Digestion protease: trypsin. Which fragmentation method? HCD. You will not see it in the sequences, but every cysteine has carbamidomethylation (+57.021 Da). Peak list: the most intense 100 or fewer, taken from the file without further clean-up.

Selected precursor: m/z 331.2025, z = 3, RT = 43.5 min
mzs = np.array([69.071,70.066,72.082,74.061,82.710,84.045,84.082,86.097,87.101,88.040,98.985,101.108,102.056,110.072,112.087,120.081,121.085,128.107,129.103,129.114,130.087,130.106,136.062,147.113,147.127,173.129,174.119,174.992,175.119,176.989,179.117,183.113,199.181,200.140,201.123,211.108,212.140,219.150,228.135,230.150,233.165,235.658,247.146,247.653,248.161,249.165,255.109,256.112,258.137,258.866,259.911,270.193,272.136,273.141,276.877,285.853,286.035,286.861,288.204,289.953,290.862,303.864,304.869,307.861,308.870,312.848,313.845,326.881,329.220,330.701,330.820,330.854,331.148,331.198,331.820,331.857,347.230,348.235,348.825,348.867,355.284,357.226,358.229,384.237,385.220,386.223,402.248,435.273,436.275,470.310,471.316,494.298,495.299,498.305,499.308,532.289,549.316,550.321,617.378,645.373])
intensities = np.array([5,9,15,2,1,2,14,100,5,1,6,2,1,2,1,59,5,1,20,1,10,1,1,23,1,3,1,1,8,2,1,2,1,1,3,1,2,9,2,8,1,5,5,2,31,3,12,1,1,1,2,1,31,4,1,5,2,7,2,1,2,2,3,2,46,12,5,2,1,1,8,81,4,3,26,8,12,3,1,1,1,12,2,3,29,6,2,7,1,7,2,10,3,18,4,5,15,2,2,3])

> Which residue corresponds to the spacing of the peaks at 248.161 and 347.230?
With a residue mass of 99.068, valine (V) matches the gap of 99.069.

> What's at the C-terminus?
K (lysine).

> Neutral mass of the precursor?
(m/z − 1.00728) × 3 = 990.586 Da.

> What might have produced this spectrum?
DRIIFVTK, probability 0.99

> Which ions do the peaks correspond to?
72.082 imm V, 74.061 y1^2, 84.082 imm K-17, 86.097 imm L/I, 87.101 imm L/I 13C, 88.040 a1, 101.108 imm K, 112.087 imm R-17, 120.081 imm F, 121.085 imm F 13C, 129.103 y1-18, 129.114 imm R, 130.087 y1-17, 130.106 y1-18 13C, 147.113 y1, 173.129 internal VT-28, 174.119 y3^2, 183.113 internal VT-18, 201.123 internal VT, 219.150 internal FV-28, 230.150 y2-18, 247.146 internal FV, 247.653 y4^2, 248.161 y2, 249.165 y2 13C, 255.109 b2-17, 256.112 b2-17 13C, 270.193 internal RI, 272.136 b2, 273.141 b2 13C, 329.220 y3-18, 347.230 y3, 348.235 y3 13C, 357.226 a3, 358.229 a3 13C, 385.220 b3, 386.223 b3 13C, 470.310 a4, 471.316 a4 13C, 494.298 y4, 495.299 y4 13C, 498.305 b4, 499.308 b4 13C, 617.378 a5, 645.373 b5